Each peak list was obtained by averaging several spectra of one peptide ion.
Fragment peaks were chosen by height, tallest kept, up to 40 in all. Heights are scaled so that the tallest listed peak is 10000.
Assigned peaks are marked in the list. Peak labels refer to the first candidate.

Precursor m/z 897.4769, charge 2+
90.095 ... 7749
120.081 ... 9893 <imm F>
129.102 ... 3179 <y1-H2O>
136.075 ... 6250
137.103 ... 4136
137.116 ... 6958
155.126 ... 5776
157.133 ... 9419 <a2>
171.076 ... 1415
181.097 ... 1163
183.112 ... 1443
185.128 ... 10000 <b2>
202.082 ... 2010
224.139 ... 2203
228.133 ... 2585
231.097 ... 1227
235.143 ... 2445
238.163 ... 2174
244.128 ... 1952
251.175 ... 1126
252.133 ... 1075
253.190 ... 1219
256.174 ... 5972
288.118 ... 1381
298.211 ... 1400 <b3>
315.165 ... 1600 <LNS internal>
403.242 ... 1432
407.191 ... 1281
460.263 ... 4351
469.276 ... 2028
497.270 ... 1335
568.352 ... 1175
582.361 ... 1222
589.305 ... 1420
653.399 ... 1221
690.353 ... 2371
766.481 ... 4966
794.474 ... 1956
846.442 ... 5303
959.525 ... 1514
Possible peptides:
- ALLNSM(+57.02)VIGVTE(+57.02)GFTK | 55%

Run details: The analysed material came from Escherichia coli. The spectra were recorded with HCD fragmentation.